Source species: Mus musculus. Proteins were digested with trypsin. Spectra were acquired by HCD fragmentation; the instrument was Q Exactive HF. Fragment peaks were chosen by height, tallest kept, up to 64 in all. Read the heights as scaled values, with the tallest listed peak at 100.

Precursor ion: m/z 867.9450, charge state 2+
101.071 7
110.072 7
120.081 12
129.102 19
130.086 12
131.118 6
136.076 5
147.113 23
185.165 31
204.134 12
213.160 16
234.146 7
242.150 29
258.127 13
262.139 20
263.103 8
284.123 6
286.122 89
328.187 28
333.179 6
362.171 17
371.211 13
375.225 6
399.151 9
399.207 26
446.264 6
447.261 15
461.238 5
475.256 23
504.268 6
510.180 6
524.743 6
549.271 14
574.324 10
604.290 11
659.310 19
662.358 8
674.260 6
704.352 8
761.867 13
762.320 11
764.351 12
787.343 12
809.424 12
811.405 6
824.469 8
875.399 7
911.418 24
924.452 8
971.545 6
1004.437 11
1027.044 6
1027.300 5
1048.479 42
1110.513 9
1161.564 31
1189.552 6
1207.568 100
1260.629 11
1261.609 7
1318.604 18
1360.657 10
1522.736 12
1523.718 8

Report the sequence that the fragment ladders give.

The precursor, m/z 867.9450 with charge state 2+, has neutral mass 1733.875 Da.

Series: y; read from: C-terminus; start: water plus a proton (19.018):
y1 147.113: +128.095 = K
y2 262.139: +115.026 = D
y3 375.225: +113.086 = L/I
y4 504.268: +129.043 = E
y6 764.351: +260.083 = a gap that may be E + M (this step gives no order)
y7 911.418: +147.067 = F
y8 1048.479: +137.061 = H
y9 1161.564: +113.085 = L/I
y10 1260.629: +99.065 = V
y12 1522.736: +262.107 = a gap that may be D + F (this step gives no order)
Delta mass, final y ion to intact peptide (MH+): 212.15 = a gap that may be L/I + V (this step gives no order)

Series: b; read from: N-terminus; start: a proton (1.007):
b2 213.160: +212.153 = a gap that may be L/I + V (this step gives no order)
b3 328.187: +115.027 = D
b4 475.256: +147.069 = F
b5 574.324: +99.068 = V
b7 824.469: +250.145 = a gap that may be H + L/I (this step gives no order)
b8 971.545: +147.076 = F
b ion 1360.657: +389.112 = an unresolved gap
Subtracting water and the last b ion from MH+: 356.22 = an unresolved gap

Result: <gap 212.153>DFVLHF<gap 260.083>ELDK, incomplete where a mass is shown. L stands for leucine or isoleucine, which have the same mass.

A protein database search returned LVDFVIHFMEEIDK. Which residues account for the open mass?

LV accounts for the 212.153 gap (calc. 212.152).
ME accounts for the 260.083 gap (calc. 260.083).
Peptide mass: 1733.870 Da (calculated).

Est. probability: 99%
Fragment matches: 1048.479: y_8, 1161.564: y_9, 185.165: a_2, 328.187: b_3, 911.418: y_7, 475.256: b_4, 147.113: y_1, 262.139: y_2, 129.102: y_1-18, 362.171: internal-VDF, 213.160: b_2, 447.261: a_4, 761.867: y_12^2, 120.081: F immonium, 1522.736: y_12, 764.351: y_6, 130.086: y_1-17, 1260.629: y_10, 574.324: b_5, 1360.657: b_11, 704.352: y_11^2, 824.469: b_7, 110.072: H immonium, 375.225: y_3, 524.743: y_8^2, 811.405: y_13^2, 971.545: b_8, 504.268: y_4, 461.238: internal-VDFV